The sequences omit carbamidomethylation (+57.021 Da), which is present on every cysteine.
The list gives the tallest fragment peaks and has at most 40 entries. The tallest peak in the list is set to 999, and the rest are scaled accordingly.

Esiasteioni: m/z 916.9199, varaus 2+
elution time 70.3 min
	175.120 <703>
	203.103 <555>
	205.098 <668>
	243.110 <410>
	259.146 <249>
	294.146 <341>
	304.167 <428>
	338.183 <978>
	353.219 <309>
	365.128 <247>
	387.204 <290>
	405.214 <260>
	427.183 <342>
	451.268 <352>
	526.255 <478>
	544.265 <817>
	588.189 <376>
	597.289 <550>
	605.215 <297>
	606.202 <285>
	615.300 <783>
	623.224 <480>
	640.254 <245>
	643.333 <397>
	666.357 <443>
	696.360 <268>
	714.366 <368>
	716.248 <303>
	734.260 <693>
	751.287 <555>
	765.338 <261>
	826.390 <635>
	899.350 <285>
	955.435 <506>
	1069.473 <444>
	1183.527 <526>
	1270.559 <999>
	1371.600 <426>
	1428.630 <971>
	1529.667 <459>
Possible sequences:
* FGVTGTSNNECSQIYR, probability 99%
Mods: only the fixed ones
Theoretical neutral mass: 1831.8159 Da
Mass error: +5.1 ppm
Bond coverage: 13 of 15
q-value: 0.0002
Protein's organism: Nematostella vectensis
Neutral mass: 1831.825 Da
Stretches of unproven order: F1-G2, S12-Q13
Identified fragments:
175.12: y1
205.10: b2
304.17: b3
338.18: y2
387.20: b4-H2O
405.21: b4
451.27: y3
666.36: y5
765.34: y13++
826.39: y6
955.44: y7
1069.47: y8
1183.53: y9
1270.56: y10
1371.60: y11
1428.63: y12
1529.67: y13

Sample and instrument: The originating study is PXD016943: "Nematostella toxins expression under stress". Sample: Nematostella vectensis. The study asks how abiotic stress affects venom (toxin) production in the sea anemone Nematostella vectensis from populations along a latitudinal cline. For proteomics, female polyps from a Massachusetts and a North Carolina population were exposed to a combined stress (heat, salinity, UV) or kept at control conditions, and their proteomes were compared by label-free quantification, with control and stress samples run in pairs and technical triplicates. Sample details: material: whole polyps (3 females pooled); strain: North Carolina population; treatment: control (20 °C, normal conditions). Cleavage enzyme: trypsin. Recorded with HCD fragmentation (instrument: Q Exactive).